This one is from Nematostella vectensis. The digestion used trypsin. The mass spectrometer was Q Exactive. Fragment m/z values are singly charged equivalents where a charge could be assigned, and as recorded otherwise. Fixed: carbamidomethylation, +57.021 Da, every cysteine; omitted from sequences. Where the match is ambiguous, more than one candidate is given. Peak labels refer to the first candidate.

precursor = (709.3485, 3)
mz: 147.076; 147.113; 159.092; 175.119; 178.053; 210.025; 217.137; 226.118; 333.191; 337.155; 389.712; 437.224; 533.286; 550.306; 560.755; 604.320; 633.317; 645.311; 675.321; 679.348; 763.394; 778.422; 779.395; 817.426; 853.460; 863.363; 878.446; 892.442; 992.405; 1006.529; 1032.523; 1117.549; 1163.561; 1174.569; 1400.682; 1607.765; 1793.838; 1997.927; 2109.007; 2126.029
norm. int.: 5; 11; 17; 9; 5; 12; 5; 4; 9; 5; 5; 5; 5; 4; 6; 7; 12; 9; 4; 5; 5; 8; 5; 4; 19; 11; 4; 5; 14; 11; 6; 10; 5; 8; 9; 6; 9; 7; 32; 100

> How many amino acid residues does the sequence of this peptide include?
Its length is 17 residues.

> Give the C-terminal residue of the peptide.
Residue: lysine (K).

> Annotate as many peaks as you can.
y1 at 147.11, y2 at 333.19, y4 at 633.32, y6 at 863.36, y7 at 992.41, y8++ at 560.76, y16 at 1997.93, b4 at 437.22, b5 at 550.31, b6 at 679.35, b7 at 778.42, b7++ at 389.71, b9 at 1006.53, b14 at 1607.77, b15 at 1793.84, b5-NH3 at 533.29, prec at 2126.03, imm. W at 159.09

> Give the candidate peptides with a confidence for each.
KGNHIEVLDKEDDNWWK
Match probability: 99%
Other candidates: none

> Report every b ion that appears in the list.
b4, b5, b6, b7, b9, b14 and b15.